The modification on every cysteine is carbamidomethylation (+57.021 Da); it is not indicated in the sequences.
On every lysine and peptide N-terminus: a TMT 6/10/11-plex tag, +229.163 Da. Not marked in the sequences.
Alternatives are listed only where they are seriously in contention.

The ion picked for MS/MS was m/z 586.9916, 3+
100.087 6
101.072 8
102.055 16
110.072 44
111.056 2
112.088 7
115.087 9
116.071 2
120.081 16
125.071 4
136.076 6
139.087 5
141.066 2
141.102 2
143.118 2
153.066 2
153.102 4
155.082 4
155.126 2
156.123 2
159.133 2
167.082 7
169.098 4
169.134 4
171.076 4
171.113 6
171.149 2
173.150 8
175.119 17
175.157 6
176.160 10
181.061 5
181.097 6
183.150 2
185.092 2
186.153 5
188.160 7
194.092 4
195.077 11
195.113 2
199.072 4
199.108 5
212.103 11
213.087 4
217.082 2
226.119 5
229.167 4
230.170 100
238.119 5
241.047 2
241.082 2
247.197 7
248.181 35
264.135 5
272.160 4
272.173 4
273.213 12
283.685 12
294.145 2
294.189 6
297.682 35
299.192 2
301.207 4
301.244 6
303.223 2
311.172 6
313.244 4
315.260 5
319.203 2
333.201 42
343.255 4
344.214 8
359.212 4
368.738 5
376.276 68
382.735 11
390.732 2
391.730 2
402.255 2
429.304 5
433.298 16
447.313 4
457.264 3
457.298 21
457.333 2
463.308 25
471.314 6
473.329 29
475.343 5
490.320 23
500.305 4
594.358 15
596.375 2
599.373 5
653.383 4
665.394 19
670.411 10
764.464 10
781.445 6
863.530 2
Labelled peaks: 376.276 = y1 +K | 433.298 = y2 +G | 490.320 = y3 +G | 294.189 = y4 2+ +P | 344.214 = b1 +N | 457.298 = b2 +L | 594.358 = b3 +H | 297.682 = b3 2+ | 665.394 = b4 +A | 333.201 = b4 2+ | 764.464 = b5 +V | 382.735 = b5 2+ | 863.530 = b6 +V | 670.411 = y5-H3PO4 | 429.304 = a2 | 212.103 = internal PGG | 101.072 = imm Q | 110.072 = imm H | 230.170 = cleaved tag
Best hit: NLHAVVQT[Phospho]PGGK, confident, 99%
Intensity explained: 49%; Backbone bonds with an ion: 10 of 11; Protein: Centrosomal protein of 135 kDa (CEP135, Q66GS9); Residues: 149-160; Neutral mass: 1757.953 Da

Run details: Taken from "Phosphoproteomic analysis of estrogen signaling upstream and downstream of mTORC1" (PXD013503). The sample is from Homo sapiens. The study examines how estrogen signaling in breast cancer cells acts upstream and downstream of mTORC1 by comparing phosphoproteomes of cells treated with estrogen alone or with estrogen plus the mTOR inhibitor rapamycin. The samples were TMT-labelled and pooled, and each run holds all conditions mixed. Experimental condition: strain: MCF-7; material: cells; mixed conditions: estrogen; estrogen plus rapamycin. Recorded on Q Exactive.